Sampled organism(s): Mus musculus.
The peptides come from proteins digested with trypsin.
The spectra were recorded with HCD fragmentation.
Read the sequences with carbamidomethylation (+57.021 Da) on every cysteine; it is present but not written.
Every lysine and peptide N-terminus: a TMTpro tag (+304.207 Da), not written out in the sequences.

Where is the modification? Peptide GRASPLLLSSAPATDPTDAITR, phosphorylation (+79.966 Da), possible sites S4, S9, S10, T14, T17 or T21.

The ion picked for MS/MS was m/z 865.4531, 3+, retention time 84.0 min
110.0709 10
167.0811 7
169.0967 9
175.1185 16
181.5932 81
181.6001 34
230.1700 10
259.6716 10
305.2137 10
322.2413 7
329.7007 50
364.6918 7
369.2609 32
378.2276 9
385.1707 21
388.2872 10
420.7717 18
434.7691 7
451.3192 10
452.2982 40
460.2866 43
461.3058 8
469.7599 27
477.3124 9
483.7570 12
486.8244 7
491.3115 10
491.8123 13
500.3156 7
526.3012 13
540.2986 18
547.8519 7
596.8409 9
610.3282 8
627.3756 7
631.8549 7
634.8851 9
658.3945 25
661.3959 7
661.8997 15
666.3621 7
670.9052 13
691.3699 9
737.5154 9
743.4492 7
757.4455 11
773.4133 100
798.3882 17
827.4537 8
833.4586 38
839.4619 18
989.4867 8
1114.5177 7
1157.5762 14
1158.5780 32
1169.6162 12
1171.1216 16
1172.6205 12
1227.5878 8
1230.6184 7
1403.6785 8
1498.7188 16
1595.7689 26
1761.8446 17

Modified at S4: GRAS[Phospho]PLLLSSAPATDPTDAITR. Putting the modification on S4 matches b6++ at 483.7570, b7++ at 540.2986 and b8++ at 596.8409; putting it on S9 does not. What is seen for b6++ at 483.7570, b7++ at 540.2986 and b8++ at 596.8409 fits S4 and does not fit S10. Looking at b6++ at 483.7570, b7++ at 540.2986 and y11 at 1157.5762, the match is with S4, not with T14.

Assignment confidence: very high
Identified fragments:
- 175.1185: y1
- 259.6716: b2++
- 305.2137: whole tag
- 329.7007: b4-H3PO4++
- 378.2276: b5-H3PO4++
- 385.1707: int(PATD)
- 434.7691: b6-H3PO4++
- 460.2866: y4
- 483.7570: b6++
- 491.3115: b7-H3PO4++
- 540.2986: b7++
- 547.8519: b8-H3PO4++
- 596.8409: b8++
- 634.8851: b10-H3PO4++
- 658.3945: b4-H3PO4
- 773.4133: y7
- 989.4867: y9
- 1157.5762: y11